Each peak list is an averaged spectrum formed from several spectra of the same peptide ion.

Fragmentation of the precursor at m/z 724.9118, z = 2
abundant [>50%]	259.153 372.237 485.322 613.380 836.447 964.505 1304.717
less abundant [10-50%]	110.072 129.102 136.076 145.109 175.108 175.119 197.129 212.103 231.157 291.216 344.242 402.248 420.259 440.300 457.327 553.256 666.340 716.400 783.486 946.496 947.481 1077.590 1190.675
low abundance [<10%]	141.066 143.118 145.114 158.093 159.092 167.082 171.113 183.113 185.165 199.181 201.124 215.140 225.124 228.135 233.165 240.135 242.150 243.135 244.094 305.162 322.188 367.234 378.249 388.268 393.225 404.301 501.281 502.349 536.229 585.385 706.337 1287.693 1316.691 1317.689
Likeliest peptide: (itraq4)-NLIQLGLC(cam)AFR
Match probability: 0.99
Modifications: an iTRAQ 4-plex tag on the N-terminus and carbamidomethylation on C8 | Formula: C62[13C]3H109N18[15N]O16S | Share of listed intensity explained: 64% | Bonds covered: 9 of 10 | Order not fixed by the main ion series: L5-G6
Fragment assignments:
| m/z | ion |
|---|---|
| 143.118 | int LG-CO |
| 145.109 | whole tag |
| 158.093 | y1-NH3 |
| 171.113 | int LG |
| 175.119 | y1 |
| 231.157 | a1 |
| 242.150 | int IQ |
| 259.153 | b1 |
| 305.162 | y2-NH3 |
| 322.188 | y2 |
| 344.242 | a2 |
| 372.237 | b2 |
| 393.225 | y3 |
| 457.327 | a3 |
| 485.322 | b3 |
| 536.229 | y4-NH3 |
| 553.256 | y4 |
| 585.385 | a4 |
| 613.380 | b4 |
| 666.340 | y5 |
| 706.337 | y6-NH3 |
| 716.400 | precursor-NH3++ |
| 783.486 | b6 |
| 836.447 | y7 |
| 947.481 | y8-NH3 |
| 964.505 | y8 |
| 1077.590 | y9 |
| 1190.675 | y10 |

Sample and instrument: Sample species: Plasmodium falciparum. The fragmentation method was HCD.